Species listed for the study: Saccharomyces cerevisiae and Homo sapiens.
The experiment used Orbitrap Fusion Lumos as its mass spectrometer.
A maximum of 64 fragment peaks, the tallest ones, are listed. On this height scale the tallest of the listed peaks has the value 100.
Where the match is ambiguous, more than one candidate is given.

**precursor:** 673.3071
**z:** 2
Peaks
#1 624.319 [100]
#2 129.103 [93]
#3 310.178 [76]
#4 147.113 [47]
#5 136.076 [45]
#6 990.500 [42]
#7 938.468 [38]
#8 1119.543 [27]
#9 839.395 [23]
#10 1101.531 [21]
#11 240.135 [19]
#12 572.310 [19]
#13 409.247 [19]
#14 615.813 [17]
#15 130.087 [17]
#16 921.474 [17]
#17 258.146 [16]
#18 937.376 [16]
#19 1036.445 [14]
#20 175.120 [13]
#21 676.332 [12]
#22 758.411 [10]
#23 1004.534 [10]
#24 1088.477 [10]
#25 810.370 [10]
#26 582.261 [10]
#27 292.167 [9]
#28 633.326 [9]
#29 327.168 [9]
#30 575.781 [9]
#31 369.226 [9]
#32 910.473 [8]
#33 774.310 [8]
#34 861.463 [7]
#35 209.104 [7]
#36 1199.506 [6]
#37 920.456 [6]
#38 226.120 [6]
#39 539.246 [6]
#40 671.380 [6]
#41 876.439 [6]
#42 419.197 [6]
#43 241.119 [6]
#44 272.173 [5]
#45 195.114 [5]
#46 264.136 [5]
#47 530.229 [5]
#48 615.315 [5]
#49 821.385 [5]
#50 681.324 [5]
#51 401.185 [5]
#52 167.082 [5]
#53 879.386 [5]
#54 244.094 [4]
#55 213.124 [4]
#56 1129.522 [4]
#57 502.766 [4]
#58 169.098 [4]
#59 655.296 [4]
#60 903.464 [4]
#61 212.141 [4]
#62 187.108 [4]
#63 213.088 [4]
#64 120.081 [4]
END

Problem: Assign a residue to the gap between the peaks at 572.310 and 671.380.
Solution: The observed gap, 99.070, agrees with the residue mass of valine (V), 99.068.

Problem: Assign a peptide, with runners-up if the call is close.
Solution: KES(ph)YSVYVYK [very high, 98%]

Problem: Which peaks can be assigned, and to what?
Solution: 129.10 y1-H2O, 130.09 y1-NH3, 136.08 Imm-Y, 147.11 y1, 169.10 SV-H2O internal, 187.11 SV internal, 240.14 b2-H2O, 241.12 b2-NH3, 258.15 b2, 292.17 y2-H2O, 310.18 y2, 327.17 b3-H3PO4, 409.25 y3, 572.31 y4, 624.32 prec-H3PO4(2+), 671.38 y5, 676.33 b6-H3PO4, 758.41 y6, 774.31 b6, 839.40 b7-H3PO4, 903.46 y7-H2O, 921.47 y7, 937.38 b7, 938.47 b8-H3PO4, 990.50 y8-H3PO4, 1036.45 b8, 1088.48 y8, 1101.53 b9-H3PO4, 1119.54 y9-H3PO4, 1199.51 b9

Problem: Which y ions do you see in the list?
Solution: y1, y2, y3, y4, y5, y6, y7 and y8.

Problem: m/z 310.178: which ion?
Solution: The peak at m/z 310.178 is the ion y2, which here means the last 2 residues (YK), charge 1+.

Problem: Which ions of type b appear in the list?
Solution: b2, b6, b7, b8 and b9.

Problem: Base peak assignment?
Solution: The peak at m/z 624.319 belongs to prec-H3PO4(2+), i.e. the whole peptide after loss of phosphoric acid.